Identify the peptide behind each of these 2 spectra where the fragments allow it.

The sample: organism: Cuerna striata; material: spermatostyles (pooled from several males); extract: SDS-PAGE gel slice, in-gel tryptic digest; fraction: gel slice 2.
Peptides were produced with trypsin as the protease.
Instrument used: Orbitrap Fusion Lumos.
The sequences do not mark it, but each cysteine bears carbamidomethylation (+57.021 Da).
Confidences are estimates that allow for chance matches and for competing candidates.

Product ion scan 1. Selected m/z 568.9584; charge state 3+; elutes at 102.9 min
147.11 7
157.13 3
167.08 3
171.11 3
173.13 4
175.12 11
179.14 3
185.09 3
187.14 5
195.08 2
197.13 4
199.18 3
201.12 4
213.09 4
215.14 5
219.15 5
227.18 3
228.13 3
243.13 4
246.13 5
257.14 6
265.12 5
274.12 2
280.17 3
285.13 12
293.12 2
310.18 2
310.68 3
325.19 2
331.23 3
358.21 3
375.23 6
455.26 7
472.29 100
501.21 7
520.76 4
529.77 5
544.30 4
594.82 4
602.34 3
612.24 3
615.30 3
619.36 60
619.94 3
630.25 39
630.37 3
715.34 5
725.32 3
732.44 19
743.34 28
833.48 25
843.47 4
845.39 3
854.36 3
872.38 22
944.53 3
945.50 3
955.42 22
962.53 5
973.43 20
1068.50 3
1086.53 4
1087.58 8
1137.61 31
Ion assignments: y1 +R = 175.12, y3 +SI = 375.23, y4 +P = 472.29, y5 +F = 619.36, y5++ = 310.18, y6 +L = 732.44, y7 +T = 833.48, y8 +E = 962.53, b2 +HF = 285.13, b4 +SE = 501.21, b5 +E = 630.25, b6 +L = 743.34, b7 +E = 872.38, b8 +T = 973.43, y3-NH3 = 358.21, y4-NH3 = 455.26, y4-NH3++ = 228.13, y8-NH3 = 945.50, b5-H2O = 612.24, b7-H2O = 854.36, b8-H2O = 955.42, b9-H2O = 1068.50, a2 = 257.14, a6 = 715.34, PS-H2O internal = 167.08, SI-CO internal = 173.13, PS internal = 185.09, TL-CO internal = 187.14, TL-H2O internal = 197.13, SI internal = 201.12, TL internal = 215.14, EL internal = 243.13
Proposed peptide: HFSEELETLFPSIR
Certainty: likely

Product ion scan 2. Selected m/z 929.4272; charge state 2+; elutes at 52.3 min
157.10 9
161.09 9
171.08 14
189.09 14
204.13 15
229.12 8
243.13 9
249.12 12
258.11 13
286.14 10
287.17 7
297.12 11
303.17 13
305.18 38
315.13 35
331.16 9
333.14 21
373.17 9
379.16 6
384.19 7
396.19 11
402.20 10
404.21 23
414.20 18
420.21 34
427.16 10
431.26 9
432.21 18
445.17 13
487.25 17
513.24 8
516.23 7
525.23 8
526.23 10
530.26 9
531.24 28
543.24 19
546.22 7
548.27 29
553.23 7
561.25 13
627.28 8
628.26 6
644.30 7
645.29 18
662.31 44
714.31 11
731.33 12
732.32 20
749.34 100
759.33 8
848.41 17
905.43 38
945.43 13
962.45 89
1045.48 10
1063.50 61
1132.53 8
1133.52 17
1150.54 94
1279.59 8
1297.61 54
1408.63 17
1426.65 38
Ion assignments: y2 +GK = 204.13, y3 +T = 305.18, y4 +D = 420.21, y5 +Q = 548.27, y6 +N = 662.31, y7 +S = 749.34, y8 +V = 848.41, y9 +G = 905.43, y10 +G = 962.45, y11 +T = 1063.50, y12 +S = 1150.54, y13 +F = 1297.61, y14 +E = 1426.65, b2 +TS = 189.09, b4 +SG = 333.14, b5 +V = 432.21, b6 +E = 561.25, y3-H2O = 287.17, y4-H2O = 402.20, y5-H2O = 530.26, y5-NH3 = 531.24, y6-H2O = 644.30, y6-NH3 = 645.29, y7-H2O = 731.33, y7-NH3 = 732.32, y10-NH3 = 945.43, y11-H2O = 1045.48, y12-H2O = 1132.53, y12-NH3 = 1133.52, y13-H2O = 1279.59, y14-H2O = 1408.63, b2-H2O = 171.08, b3-H2O = 258.11, b4-H2O = 315.13, b5-H2O = 414.20, b6-H2O = 543.24, a2 = 161.09, a5 = 404.21, GV internal = 157.10, VE internal = 229.12, GVE internal = 286.14, SSGV internal = 331.16, SGVE internal = 373.17, SNQD internal = 445.17
Proposed peptide: TSSGVEFSTGGVSNQDTGK
Certainty: likely